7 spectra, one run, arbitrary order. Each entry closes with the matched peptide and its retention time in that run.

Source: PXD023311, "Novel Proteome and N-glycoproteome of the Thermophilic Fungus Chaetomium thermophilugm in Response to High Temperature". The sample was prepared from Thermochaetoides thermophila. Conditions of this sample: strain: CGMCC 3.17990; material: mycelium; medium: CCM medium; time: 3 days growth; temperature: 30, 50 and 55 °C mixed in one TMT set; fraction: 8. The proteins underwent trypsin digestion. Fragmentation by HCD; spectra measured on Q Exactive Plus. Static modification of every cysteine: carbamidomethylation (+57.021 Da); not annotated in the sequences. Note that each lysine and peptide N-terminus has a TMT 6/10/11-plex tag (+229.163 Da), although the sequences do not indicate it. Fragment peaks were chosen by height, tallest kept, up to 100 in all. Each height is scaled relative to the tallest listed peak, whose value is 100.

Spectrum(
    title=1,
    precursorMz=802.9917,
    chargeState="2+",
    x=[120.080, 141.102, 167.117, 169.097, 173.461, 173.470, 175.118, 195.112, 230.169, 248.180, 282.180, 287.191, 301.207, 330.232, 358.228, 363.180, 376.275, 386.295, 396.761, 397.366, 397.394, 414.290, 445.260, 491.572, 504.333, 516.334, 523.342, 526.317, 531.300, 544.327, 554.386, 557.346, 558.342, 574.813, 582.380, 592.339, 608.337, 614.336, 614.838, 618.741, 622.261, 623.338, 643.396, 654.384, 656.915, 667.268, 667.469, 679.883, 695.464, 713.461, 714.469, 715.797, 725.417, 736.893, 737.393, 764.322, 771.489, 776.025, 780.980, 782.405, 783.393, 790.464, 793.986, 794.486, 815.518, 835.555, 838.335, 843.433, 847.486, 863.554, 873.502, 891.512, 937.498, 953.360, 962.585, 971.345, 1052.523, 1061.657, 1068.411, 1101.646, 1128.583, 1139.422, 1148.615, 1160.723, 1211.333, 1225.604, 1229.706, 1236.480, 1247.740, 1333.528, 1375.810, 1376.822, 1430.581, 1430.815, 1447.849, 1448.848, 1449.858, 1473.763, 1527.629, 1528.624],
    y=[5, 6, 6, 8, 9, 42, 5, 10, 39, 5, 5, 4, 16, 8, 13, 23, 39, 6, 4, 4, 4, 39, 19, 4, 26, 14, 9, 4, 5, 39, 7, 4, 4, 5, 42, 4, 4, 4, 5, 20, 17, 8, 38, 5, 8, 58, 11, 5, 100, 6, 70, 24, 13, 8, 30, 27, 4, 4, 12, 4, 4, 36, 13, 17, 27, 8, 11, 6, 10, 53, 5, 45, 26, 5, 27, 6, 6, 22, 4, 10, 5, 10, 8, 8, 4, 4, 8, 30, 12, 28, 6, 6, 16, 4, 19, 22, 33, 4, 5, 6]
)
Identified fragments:
- 120.080: imm(F)
- 230.169: whole tag
- 287.191: b1
- 330.232: a2
- 358.228: b2
- 376.275: y1
- 445.260: b3
- 504.333: y2
- 516.334: a4
- 526.317: b4-18
- 544.327: b4
- 643.396: b5
- 714.469: y4
- 790.464: b6
- 793.986: parent-18(2+)
- 794.486: parent-18(2+)+i
- 815.518: y5
- 873.502: b7-18
- 891.512: b7
- 962.585: y6
- 1061.657: y7
- 1101.646: b9
- 1160.723: y8
- 1229.706: b10
Proposed peptide: GASVVFTPIQK (prob. 99%)
Eluted at 23.9 min

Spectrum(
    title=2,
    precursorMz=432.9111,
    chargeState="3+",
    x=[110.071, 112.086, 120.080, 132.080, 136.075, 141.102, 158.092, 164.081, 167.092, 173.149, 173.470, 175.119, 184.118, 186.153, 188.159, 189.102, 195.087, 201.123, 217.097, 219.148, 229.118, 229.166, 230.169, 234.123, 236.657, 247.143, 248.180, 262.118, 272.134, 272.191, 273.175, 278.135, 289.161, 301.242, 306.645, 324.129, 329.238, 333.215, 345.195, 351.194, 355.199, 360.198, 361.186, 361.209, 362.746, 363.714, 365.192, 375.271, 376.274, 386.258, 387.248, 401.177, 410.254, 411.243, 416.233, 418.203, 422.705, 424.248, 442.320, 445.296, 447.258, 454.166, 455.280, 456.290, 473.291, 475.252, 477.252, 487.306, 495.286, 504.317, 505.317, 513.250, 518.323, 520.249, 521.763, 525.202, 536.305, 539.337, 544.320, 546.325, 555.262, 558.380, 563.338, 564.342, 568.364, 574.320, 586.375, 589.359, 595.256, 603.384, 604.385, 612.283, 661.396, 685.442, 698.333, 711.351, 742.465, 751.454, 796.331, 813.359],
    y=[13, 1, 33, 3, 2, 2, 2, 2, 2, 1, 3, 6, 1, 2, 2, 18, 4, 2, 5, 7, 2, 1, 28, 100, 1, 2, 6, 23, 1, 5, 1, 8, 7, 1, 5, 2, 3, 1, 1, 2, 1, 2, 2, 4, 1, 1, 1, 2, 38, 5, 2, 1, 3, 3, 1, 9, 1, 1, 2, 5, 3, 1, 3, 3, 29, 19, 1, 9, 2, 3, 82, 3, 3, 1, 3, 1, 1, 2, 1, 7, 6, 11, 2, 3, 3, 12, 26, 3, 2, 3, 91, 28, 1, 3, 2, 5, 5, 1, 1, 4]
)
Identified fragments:
- 110.071: imm(H)
- 112.086: imm(R-17)
- 158.092: y1-17
- 175.119: y1
- 230.169: whole tag
- 272.134: y2-17
- 278.135: y4(2+)
- 289.161: y2
- 301.242: a1
- 306.645: y5(2+)
- 324.129: GHE internal
- 329.238: b1
- 386.258: b2
- 401.177: y3-17
- 418.203: y3
- 445.296: a3
- 455.280: b3-18
- 473.291: b3
- 555.262: y4
- 558.380: a4
- 568.364: b4-18
- 586.375: b4
- 595.256: y5-17
- 612.283: y5
- 685.442: b5
- 711.351: y6
- 742.465: b6
Proposed peptide: VGSLVGHENR (prob. 99%)
Eluted at 12.0 min

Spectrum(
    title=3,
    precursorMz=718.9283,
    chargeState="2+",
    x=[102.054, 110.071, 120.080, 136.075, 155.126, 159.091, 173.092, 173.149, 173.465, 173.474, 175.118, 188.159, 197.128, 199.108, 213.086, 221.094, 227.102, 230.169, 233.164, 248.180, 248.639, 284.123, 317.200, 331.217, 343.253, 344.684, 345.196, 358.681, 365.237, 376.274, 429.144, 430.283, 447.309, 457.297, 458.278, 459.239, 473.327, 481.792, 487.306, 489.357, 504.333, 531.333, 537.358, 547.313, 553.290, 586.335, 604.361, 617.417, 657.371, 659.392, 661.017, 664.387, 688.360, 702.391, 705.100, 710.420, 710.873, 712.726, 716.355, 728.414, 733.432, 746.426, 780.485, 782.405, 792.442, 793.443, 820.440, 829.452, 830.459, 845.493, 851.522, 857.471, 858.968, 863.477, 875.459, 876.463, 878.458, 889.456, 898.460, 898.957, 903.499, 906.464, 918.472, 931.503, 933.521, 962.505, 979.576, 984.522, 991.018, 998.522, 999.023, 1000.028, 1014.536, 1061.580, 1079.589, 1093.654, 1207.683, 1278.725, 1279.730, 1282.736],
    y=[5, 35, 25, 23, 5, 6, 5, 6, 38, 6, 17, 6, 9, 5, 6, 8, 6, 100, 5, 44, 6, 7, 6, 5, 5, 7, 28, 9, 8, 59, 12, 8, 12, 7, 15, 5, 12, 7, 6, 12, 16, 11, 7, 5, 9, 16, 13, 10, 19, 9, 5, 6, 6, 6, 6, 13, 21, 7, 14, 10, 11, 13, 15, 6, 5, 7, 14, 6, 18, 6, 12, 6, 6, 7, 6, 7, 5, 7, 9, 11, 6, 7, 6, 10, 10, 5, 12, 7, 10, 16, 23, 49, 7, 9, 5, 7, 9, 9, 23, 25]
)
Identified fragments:
- 136.075: imm(Y)
- 230.169: whole tag
- 317.200: a1
- 345.196: b1
- 376.274: y1
- 430.283: a2
- 458.278: b2
- 487.306: y2-17
- 504.333: y2
- 586.335: b3
- 617.417: y3
- 657.371: b4
- 710.420: parent-17(2+)
- 780.485: y4
- 792.442: a5
- 820.440: b5
- 851.522: y5
- 933.521: b6
- 979.576: y6
- 1061.580: b7
Proposed peptide: DIQAYLQK (prob. 99%)
Eluted at 24.7 min

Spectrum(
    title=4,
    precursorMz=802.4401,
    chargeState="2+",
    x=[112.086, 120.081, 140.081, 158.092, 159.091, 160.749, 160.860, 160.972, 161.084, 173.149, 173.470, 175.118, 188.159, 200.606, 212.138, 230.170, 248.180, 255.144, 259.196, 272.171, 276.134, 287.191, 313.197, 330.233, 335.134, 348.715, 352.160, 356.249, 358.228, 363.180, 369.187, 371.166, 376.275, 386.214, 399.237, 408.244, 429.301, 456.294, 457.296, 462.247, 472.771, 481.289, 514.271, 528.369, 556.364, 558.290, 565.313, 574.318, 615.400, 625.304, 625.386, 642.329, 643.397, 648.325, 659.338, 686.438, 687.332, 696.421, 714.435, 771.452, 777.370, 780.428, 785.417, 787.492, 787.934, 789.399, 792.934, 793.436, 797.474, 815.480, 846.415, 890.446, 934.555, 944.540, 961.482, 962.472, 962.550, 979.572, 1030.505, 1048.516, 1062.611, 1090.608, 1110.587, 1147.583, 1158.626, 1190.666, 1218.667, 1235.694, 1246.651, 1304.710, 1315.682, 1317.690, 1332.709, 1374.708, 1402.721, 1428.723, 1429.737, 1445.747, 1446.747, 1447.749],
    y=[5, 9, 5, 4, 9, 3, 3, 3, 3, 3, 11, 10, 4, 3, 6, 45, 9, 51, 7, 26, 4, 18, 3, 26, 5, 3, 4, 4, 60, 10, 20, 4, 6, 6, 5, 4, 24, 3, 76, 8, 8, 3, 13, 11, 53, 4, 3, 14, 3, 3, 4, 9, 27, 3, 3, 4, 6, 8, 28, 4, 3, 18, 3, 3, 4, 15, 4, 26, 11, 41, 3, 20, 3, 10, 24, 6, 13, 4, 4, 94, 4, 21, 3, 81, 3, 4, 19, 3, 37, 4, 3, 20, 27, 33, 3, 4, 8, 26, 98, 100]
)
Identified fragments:
- 112.086: imm(R-17)
- 120.081: imm(F)
- 158.092: y1-17
- 175.118: y1
- 230.170: whole tag
- 255.144: y2-17
- 259.196: a1
- 272.171: y2
- 276.134: FQ internal
- 287.191: b1
- 330.233: a2
- 358.228: b2
- 369.187: y3-17
- 371.166: QGAN internal
- 386.214: y3
- 429.301: a3
- 457.296: b3
- 514.271: y5
- 528.369: a4
- 556.364: b4
- 615.400: a5
- 625.304: y6-17
- 625.386: b5-18
- 642.329: y6
- 643.397: b5
- 686.438: a6
- 696.421: b6-18
- 714.435: b6
- 789.399: y7
- 793.436: parent-18(2+)
- 797.474: b7-18
- 815.480: b7
- 890.446: y8
- 934.555: a8
- 944.540: b8-18
- 961.482: y9
- 962.550: b8
- 1030.505: y10-18
- 1048.516: y10
- 1062.611: a9
- 1090.608: b9
- 1147.583: y11
- 1190.666: a11
- 1218.667: b11
- 1246.651: y12
- 1304.710: a12
- 1315.682: b12-17
- 1317.690: y13
- 1332.709: b12
Proposed peptide: GAVVSATFQGANPR (prob. 99%)
Eluted at 16.7 min

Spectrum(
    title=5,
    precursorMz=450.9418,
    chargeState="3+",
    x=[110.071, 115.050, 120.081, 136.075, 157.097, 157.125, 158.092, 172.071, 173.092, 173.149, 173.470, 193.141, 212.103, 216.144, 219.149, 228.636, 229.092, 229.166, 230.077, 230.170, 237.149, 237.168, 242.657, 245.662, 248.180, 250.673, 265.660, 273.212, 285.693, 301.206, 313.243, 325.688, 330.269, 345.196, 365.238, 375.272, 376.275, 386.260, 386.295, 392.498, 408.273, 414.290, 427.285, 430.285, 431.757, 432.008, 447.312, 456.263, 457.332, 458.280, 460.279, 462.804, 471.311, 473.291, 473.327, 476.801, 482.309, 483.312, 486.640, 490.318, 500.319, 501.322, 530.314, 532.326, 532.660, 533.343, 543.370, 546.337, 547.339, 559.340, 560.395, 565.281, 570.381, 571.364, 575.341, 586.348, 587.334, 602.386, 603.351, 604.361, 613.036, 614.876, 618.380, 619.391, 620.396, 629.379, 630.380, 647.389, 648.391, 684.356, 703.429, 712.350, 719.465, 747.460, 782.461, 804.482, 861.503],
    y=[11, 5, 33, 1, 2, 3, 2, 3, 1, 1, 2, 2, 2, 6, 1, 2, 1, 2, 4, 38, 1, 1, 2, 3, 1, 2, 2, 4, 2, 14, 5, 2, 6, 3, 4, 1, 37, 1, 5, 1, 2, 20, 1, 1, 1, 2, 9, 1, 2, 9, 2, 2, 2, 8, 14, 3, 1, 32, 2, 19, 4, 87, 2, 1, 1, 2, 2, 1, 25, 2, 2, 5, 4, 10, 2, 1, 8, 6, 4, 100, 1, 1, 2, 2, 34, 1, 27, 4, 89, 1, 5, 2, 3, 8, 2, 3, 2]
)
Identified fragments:
- 115.050: GG internal
- 120.081: imm(F)
- 157.097: VG internal
- 172.071: GN internal
- 229.092: GGN internal
- 230.170: whole tag
- 237.149: y2-17(2+)
- 245.662: y2(2+)
- 265.660: y3-17(2+)
- 273.212: a1
- 301.206: b1
- 376.275: y1
- 386.295: a2
- 414.290: b2
- 473.291: y2-17
- 473.327: a3
- 483.312: b3-18
- 490.318: y2
- 501.322: b3
- 530.314: y3-17
- 547.339: y3
- 586.348: y4-18
- 587.334: y4-17
- 604.361: y4
- 620.396: a4
- 630.380: b4-18
- 648.391: b4
- 703.429: y5
- 719.465: a5
- 747.460: b5
- 804.482: b6
- 861.503: b7
Proposed peptide: AISFVGGNK (prob. 99%)
Eluted at 21.2 min

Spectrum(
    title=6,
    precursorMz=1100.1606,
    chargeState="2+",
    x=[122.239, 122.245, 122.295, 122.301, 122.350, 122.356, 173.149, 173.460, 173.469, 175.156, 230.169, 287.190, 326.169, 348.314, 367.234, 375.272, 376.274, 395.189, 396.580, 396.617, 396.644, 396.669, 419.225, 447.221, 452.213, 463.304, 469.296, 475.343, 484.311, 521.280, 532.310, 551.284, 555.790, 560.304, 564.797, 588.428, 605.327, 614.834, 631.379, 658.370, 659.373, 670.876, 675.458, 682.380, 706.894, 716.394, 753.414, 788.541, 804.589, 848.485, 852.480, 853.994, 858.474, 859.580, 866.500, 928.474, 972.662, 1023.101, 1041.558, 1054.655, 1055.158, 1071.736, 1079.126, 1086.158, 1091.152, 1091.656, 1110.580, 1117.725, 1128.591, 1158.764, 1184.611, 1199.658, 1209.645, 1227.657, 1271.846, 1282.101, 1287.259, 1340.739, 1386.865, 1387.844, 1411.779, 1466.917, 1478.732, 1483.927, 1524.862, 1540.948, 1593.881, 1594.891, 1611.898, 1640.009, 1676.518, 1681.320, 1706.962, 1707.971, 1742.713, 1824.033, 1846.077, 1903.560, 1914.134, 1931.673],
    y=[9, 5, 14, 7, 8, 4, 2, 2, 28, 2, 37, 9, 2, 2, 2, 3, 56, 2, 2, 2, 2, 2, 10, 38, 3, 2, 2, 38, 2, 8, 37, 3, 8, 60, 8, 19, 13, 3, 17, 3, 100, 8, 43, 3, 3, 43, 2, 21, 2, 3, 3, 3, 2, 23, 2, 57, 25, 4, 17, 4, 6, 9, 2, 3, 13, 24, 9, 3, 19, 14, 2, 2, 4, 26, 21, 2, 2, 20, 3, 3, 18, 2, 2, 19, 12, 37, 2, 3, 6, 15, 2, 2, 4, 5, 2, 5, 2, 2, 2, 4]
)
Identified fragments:
- 230.169: whole tag
- 287.190: b1
- 326.169: PDL internal
- 367.234: IVGP internal
- 376.274: y1
- 419.225: a2
- 447.221: b2
- 475.343: y2
- 532.310: a3
- 560.304: b3
- 588.428: y3
- 631.379: a4
- 659.373: b4
- 675.458: y4
- 716.394: b5
- 788.541: y5
- 859.580: y6
- 928.474: b7
- 972.662: y7
- 1041.558: b8
- 1071.736: y8
- 1091.152: parent-18(2+)
- 1091.656: parent-17(2+)
- 1110.580: b9-18
- 1128.591: b9
- 1158.764: y9
- 1199.658: a10
- 1209.645: b10-18
- 1227.657: b10
- 1271.846: y10
- 1340.739: b11
- 1386.865: y11
- 1411.779: b12
- 1483.927: y12
- 1524.862: b13
- 1540.948: y13
- 1593.881: b14-18
- 1594.891: b14-18+i
- 1611.898: b14
- 1640.009: y14
- 1706.962: b15-18
- 1707.971: b15-18+i
- 1824.033: b16
Proposed peptide: GCIVGPDLSVLALSIVK (prob. 99%)
Eluted at 35.7 min

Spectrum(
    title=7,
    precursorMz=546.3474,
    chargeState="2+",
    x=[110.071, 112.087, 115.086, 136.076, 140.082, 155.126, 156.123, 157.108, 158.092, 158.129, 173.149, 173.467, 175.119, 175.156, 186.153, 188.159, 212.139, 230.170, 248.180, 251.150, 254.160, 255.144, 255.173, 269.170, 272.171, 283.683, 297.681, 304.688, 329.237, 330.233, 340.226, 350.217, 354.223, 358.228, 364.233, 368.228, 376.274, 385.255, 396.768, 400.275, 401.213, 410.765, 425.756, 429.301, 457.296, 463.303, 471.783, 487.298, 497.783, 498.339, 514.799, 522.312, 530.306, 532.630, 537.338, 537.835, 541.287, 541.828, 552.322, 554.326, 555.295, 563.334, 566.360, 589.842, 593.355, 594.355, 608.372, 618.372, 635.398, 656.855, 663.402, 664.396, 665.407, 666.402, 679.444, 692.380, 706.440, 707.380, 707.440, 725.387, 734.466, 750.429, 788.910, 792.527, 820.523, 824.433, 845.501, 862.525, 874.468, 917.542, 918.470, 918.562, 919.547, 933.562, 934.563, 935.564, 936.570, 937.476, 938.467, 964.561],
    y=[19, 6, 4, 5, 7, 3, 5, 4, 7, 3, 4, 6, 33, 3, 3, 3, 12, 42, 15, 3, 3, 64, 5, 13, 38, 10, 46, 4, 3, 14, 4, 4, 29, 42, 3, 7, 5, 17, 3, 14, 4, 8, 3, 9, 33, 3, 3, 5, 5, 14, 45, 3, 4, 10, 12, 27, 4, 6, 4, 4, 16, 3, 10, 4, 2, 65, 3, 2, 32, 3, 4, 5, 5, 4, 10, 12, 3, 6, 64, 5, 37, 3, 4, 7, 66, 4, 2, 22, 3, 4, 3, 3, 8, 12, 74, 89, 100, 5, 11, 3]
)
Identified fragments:
- 110.071: imm(H)
- 112.087: imm(R-17)
- 157.108: y1-18
- 158.092: y1-17
- 175.119: y1
- 230.170: whole tag
- 251.150: HL internal
- 254.160: y2-18
- 255.144: y2-17
- 272.171: y2
- 330.233: a1
- 350.217: VHL internal
- 354.223: b4(2+)
- 358.228: b1
- 364.233: HLL internal
- 368.228: y3-17
- 385.255: y3
- 410.765: b5(2+)
- 429.301: a2
- 457.296: b2
- 463.303: VHLL internal
- 498.339: y4
- 537.338: parent-18(2+)
- 537.835: parent-17(2+)
- 566.360: a3
- 594.355: b3
- 618.372: y5-17
- 635.398: y5
- 679.444: a4
- 707.440: b4
- 734.466: y6
- 792.527: a5
- 820.523: b5
Proposed peptide: QVHLLPR (prob. 99%)
Eluted at 13.6 min